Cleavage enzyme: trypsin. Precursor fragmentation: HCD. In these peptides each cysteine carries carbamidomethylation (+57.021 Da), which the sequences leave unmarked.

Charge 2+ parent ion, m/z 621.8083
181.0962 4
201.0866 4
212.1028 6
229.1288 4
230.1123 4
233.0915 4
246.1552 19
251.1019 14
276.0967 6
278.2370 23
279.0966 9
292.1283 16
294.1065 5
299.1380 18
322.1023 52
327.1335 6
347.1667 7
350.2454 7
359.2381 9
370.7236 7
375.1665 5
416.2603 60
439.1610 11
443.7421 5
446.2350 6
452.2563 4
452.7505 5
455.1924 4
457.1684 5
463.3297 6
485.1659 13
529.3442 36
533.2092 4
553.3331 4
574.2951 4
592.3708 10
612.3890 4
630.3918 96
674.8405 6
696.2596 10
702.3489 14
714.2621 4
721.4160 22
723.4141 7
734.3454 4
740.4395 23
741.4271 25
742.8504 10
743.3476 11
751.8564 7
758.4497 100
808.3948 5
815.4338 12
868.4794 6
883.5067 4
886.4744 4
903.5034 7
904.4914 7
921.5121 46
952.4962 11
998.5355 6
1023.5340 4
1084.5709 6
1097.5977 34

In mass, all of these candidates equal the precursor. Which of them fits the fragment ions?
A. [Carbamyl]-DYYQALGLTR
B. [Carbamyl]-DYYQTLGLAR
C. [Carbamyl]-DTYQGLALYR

[Carbamyl]-DYYQTLGLAR, listed as B. Matched fragment ions of the b and y series: 6 for A, 10 for B and 1 for C.

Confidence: very high
Fragment matches:
  212.1028 int(QT-H2O)
  229.1288 y2-NH3+
  230.1123 int(QT)
  246.1552 y2+
  292.1283 int(YQ)
  294.1065 a2+
  299.1380 int(YY-CO)
  322.1023 b2+
  327.1335 int(YY)
  359.2381 y3+
  370.7236 y7-H2O++
  416.2603 y4+
  452.2563 y8-H2O++
  452.7505 y8-NH3++
  455.1924 int(YYQ)
  457.1684 a3+
  485.1659 b3+
  529.3442 y5+
  630.3918 y6+
  696.2596 b5-H2O+
  740.4395 y7-H2O+
  741.4271 y7-NH3+
  758.4497 y7+
  903.5034 y8-H2O+
  904.4914 y8-NH3+
  921.5121 y8+
  1084.5709 y9+